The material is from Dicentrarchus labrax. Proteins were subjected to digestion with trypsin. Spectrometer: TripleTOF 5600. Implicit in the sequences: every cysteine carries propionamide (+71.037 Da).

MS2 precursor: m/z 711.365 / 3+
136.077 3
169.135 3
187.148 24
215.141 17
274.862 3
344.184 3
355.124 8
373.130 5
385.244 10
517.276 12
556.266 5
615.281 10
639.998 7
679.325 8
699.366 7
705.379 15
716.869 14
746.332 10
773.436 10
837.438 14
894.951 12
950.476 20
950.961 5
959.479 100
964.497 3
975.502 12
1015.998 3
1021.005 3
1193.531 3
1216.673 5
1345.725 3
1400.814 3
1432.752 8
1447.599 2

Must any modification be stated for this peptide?
Negative.

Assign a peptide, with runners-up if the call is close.
TLEDQLSELKTKNDENVR [very high]

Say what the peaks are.
187.148 -> a2, 215.141 -> b2, 344.184 -> b3, 517.276 -> y4, 615.281 -> y5-NH3, 705.379 -> prec-H2O+++, 716.869 -> y12++, 746.332 -> y6, 773.436 -> y13++, 837.438 -> y14++, 894.951 -> y15++, 950.476 -> y16-H2O++, 950.961 -> y16-NH3++, 959.479 -> y16++, 975.502 -> y8, 1216.673 -> y10, 1345.725 -> y11, 1432.752 -> y12

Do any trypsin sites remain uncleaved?
2 altogether: after K10 and K12.

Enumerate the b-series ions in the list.
b2 and b3.

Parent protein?
Myosin heavy chain, fast skeletal muscle (LOC127353475, A0A8P4GDD8), residues 1246 to 1263; number of other genes with the same peptide: 13.

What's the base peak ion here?
Peak at m/z 959.479, assigned y16++: the last 16 residues (EDQLSELKTKNDENVR), charge 2+.